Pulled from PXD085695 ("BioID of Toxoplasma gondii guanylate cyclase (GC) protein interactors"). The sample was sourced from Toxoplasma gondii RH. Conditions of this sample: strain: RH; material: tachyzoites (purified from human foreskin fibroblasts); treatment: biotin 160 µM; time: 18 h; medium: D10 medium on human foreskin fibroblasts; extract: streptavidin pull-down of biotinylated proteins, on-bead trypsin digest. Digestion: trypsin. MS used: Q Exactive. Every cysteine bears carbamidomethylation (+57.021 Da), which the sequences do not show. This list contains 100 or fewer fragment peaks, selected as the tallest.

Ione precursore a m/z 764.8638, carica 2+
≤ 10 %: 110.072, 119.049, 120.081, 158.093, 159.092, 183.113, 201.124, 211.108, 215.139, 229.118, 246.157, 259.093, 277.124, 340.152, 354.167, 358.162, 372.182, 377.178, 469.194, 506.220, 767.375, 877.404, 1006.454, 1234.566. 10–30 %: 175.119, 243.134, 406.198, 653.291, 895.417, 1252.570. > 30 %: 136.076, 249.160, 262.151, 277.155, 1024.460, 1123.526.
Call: YLEVEELFEDSR
Conf.: very high
Modified residues: none
Molecular formula: C68H101N15O25
Precursor mass error: +2.4 ppm
Matched intensity: 94%
Neutral mass: 1527.713 Da
Peak identities:
a(2) 249.160
imm(Y) 136.076
y(2) 262.151
b(2) 277.155
y(8) 1024.460
y(9) 1123.526
y(10) 1252.570
b(3) 406.198
y(7) 895.417
y(5) 653.291
int(LE) 243.134
y(1) 175.119
int(EV-CO) 201.124
y(4) 506.220
y(3) 377.178
imm(F) 120.081
y(10)-H2O 1234.566
int(EE) 259.093
y(8)-H2O 1006.454
int(EV) 229.118
int(EVE) 358.162
int(LE-CO) 215.139
y(7)-H2O 877.404
int(EVE-H2O) 340.152
int(EV-H2O) 211.108
y(1)-NH3 158.093